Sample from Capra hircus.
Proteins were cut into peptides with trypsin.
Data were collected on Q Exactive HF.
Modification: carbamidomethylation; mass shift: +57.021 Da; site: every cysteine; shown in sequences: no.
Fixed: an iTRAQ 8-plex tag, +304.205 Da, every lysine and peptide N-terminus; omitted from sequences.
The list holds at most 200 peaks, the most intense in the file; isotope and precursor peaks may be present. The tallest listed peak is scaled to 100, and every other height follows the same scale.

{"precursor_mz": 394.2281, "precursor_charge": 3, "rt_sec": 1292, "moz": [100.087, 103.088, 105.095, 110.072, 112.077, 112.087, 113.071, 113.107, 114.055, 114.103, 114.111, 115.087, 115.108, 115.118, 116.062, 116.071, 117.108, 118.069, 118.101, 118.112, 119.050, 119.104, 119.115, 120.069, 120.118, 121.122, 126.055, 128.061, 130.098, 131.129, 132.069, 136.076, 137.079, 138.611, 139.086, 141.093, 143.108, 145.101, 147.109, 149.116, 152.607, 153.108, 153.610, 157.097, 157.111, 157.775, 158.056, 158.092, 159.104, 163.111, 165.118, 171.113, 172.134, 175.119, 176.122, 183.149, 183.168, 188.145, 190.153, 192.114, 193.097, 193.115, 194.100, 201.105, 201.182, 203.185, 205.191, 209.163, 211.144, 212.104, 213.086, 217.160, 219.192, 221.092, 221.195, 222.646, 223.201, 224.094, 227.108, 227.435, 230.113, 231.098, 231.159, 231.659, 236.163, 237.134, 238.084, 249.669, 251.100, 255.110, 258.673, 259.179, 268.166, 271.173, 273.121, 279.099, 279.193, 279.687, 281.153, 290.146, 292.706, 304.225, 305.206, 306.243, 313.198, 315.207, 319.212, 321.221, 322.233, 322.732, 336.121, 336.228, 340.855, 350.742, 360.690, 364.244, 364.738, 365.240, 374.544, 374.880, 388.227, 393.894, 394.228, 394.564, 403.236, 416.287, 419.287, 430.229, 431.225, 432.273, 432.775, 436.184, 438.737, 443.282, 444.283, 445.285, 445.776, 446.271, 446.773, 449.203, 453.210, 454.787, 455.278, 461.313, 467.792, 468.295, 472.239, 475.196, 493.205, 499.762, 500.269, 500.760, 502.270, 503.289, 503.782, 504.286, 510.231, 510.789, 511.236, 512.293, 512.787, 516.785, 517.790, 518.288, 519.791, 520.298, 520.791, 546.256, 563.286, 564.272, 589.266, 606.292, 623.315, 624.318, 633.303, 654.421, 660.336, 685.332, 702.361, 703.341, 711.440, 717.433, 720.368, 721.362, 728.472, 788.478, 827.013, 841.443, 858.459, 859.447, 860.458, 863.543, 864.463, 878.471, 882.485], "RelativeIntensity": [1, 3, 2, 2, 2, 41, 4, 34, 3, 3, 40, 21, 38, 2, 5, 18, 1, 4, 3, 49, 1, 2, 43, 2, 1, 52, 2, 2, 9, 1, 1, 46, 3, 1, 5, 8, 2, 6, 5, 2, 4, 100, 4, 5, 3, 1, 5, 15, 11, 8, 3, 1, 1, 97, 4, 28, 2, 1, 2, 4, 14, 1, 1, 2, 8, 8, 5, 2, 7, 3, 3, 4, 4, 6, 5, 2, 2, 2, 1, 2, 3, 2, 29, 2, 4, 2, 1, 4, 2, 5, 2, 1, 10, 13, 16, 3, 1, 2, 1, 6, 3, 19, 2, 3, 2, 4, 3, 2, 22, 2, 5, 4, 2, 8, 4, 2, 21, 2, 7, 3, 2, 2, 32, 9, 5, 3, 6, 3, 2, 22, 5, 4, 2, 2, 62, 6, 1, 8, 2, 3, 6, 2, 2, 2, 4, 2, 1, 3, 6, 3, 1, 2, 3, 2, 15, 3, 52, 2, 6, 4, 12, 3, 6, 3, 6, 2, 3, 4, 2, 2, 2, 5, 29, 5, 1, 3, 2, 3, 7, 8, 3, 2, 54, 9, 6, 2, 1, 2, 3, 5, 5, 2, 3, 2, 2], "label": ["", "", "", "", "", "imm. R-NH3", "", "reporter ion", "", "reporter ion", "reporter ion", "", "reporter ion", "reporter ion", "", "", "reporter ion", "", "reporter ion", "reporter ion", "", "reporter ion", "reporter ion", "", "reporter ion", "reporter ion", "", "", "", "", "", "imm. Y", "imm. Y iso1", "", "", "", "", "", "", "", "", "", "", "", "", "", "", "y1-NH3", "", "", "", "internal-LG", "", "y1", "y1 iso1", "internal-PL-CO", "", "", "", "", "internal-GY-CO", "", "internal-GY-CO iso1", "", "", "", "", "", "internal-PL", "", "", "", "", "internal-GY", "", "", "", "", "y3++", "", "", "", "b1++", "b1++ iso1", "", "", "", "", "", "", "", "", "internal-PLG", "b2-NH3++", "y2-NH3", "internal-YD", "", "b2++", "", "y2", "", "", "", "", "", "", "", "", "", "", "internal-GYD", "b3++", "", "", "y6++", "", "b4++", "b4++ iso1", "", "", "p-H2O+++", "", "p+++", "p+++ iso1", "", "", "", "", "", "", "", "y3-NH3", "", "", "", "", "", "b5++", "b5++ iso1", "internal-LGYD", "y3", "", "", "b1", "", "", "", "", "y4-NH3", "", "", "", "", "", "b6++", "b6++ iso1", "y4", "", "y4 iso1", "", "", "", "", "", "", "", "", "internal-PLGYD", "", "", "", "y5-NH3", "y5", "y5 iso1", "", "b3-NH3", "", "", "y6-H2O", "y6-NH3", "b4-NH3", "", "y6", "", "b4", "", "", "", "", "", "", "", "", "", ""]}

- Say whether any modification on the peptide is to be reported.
  No, none.

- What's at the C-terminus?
  Arginine [R].

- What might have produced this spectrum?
  RPLGYDR
Confidence: near certain, 99%
Close rivals: none close

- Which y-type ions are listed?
  y1, y2, y3, y4, y5 and y6.

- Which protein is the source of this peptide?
  Dolichyl-diphosphooligosaccharide--protein glycosyltransferase subunit STT3A (A0A8C2PJH3), residues 682 to 688 (other genes whose proteins hold it: 4).